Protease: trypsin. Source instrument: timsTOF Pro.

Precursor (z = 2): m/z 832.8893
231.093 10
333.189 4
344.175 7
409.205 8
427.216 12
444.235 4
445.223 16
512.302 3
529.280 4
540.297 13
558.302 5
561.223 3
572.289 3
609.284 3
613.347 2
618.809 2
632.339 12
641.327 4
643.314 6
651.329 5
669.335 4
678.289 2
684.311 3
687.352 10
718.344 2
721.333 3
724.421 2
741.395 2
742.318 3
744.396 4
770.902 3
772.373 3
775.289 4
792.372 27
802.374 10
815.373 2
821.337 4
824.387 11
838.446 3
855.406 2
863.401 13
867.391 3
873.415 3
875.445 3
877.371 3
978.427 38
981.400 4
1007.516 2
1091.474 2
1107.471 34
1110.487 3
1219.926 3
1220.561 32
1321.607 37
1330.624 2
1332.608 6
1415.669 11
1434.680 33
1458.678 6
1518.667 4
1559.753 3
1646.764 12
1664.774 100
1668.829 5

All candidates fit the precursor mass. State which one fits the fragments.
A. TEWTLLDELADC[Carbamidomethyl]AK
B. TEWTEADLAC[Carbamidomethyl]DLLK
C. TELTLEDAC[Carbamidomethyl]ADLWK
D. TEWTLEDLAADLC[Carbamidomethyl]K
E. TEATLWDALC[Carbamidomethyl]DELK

Chosen: C (TELTLEDAC[Carbamidomethyl]ADLWK).

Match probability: 0.99
Annotated peaks:
- y2, 333.189
- y5, 632.339
- y6, 792.372
- y7, 863.401
- y8, 978.427
- y9, 1107.471
- y10, 1220.561
- y11, 1321.607
- y12, 1434.680
- b2, 231.093
- b3, 344.175
- b4, 445.223
- b5, 558.302
- b6, 687.352
- b7, 802.374
- b8, 873.415
- b12, 1332.608
- b13, 1518.667
- b4-H2O, 427.216
- b5-H2O, 540.297
- b6-H2O, 669.335
- b8-H2O, 855.406
- prec-NH3^2, 824.387
- prec, 1664.774